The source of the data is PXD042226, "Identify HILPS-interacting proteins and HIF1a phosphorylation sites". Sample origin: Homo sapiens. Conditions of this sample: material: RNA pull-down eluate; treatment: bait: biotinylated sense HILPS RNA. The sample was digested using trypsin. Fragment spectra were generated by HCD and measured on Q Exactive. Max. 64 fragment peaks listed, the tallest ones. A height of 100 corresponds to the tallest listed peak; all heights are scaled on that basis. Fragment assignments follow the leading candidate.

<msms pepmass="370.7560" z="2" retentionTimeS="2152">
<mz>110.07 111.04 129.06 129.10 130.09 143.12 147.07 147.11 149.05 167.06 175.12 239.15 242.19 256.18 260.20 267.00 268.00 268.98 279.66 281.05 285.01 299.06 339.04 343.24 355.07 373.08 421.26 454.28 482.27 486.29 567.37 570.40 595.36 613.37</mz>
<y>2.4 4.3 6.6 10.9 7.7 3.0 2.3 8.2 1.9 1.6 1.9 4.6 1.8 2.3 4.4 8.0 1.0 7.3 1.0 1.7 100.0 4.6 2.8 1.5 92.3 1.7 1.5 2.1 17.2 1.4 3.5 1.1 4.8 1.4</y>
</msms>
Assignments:
- y1 +K, 147.11
- y2 +L, 260.20
- b2 +KI, 242.19
- y1-H2O, 129.10
- y1-NH3, 130.09
Possible peptides:
1) KIPAALK (confidence 90%)
Modified residues: none
Calculated mass: 739.4956 Da
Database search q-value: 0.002
Protein's organism: Homo sapiens
Precursor neutral mass: 739.497 Da
Stretches of unproven order: K1-I2, P3-A5